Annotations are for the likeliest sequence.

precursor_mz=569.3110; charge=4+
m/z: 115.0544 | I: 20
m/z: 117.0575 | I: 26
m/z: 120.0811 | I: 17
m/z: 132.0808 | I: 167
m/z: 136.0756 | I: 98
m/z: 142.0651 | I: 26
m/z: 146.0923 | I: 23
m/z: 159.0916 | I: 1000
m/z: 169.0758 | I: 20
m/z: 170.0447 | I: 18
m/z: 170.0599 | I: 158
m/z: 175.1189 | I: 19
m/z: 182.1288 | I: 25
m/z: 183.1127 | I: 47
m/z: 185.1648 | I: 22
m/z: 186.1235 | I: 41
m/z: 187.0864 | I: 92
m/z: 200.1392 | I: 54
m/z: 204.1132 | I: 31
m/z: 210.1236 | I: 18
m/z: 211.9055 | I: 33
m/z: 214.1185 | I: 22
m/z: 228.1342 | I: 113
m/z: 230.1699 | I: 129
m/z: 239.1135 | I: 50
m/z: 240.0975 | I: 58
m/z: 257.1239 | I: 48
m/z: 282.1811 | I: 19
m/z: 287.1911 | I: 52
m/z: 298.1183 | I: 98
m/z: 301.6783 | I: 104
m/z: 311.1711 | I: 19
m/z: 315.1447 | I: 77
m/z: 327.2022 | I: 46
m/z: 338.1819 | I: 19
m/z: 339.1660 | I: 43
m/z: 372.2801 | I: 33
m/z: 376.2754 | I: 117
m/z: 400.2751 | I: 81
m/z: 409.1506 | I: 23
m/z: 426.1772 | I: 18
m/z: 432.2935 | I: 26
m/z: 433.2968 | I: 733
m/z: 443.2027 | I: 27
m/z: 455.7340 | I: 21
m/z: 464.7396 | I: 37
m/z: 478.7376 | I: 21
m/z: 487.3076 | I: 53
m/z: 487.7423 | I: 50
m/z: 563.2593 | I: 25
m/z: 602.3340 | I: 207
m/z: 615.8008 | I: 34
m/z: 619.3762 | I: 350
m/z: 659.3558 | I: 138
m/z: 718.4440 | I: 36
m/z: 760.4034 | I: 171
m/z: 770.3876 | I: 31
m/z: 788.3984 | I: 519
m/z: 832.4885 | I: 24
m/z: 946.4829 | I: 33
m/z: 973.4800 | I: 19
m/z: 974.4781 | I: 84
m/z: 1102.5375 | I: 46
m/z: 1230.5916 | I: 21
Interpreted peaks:
- y1 +K[TMT6plex], 376.2754
- y2 +G, 433.2968
- y3 +W, 619.3762
- y4 +V, 718.4440
- y5 +N, 832.4885
- b1 +[TMT6plex]-G, 287.1911
- b2 +L, 400.2751
- b3 +S, 487.3076
- b4 +D, 602.3340
- b5 +G, 659.3558
- b6 +E, 788.3984
- b7 +W, 974.4781
- b8 +Q, 1102.5375
- b9 +Q, 1230.5916
- y3-NH3 2+, 301.6783
- b6-H2O, 770.3876
- a2, 372.2801
- a6, 760.4034
- a7, 946.4829
- internal NV-CO, 186.1235
- internal QV-CO, 200.1392
- internal NV, 214.1185
- internal QV, 228.1342
- internal QQ, 257.1239
- internal WQ, 315.1447
- internal VLN, 327.2022
- internal WQQ, 443.2027
- imm(W), 159.0916
- tag ion, 230.1699
Putative IDs: {"[TMT6plex]-GLSDGEWQQVLNVWGK[TMT6plex]": "very strong, 99%"}
Mods: a TMT 6/10/11-plex tag on the N-terminus and a TMT 6/10/11-plex tag on K16
Molecular formula: C98[13C]8H162N24[15N]2O29
Monoisotopic mass: 2273.2210 Da
Mass error: -2.7 ppm
Cleavages seen: 14 of 15
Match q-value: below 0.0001
Protein match: Myoglobin (MB, P68082)
Protein's organism: Equus caballus
Observed mass: 2273.215 Da
Order not shown by the fragments: V10-L11

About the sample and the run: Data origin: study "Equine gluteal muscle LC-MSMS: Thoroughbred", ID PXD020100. The sample was obtained from Equus caballus. Sample conditions: strain: Thoroughbred; material: gluteus medius muscle; mixed groups: 5 RER-susceptible and 5 control horses in one TMT11 multiplex. Digestion was done with trypsin. Acquisition was done on Q Exactive HF.